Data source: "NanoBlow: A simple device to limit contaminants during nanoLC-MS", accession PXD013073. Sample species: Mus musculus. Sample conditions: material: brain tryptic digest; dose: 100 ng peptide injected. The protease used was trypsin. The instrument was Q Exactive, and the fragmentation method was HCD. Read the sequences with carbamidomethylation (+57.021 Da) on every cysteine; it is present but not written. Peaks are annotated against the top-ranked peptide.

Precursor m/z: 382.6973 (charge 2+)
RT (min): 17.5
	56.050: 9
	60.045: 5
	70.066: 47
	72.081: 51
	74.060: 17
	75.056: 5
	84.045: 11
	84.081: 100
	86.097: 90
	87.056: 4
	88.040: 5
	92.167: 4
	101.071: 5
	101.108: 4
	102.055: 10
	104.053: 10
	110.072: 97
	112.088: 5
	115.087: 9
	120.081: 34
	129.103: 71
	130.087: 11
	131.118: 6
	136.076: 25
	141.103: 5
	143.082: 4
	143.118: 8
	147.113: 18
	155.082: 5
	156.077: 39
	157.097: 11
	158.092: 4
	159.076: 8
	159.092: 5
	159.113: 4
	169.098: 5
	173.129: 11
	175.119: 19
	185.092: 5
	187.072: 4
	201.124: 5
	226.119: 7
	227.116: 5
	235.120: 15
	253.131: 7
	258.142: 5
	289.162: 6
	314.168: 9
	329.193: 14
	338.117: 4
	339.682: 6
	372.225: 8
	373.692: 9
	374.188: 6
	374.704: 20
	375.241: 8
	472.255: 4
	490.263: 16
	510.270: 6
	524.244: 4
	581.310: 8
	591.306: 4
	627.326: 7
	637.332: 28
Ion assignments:
* 156.077 = y1 +H
* 227.116 = y2 +A
* 374.188 = y3 +F
* 627.326 = y6 +PGV
* 314.168 = y6 2+
* 235.120 = b2 +HP
* 591.306 = b6-H2O
* 373.692 = p-H2O 2+
* 472.255 = internal-PGVFA
* 70.066 = P immonium
* 72.081 = V immonium
* 110.072 = H immonium
* 120.081 = F immonium
Peptide: HPGVFAH
P(correct): 45%
Precursor neutral mass: 763.380 Da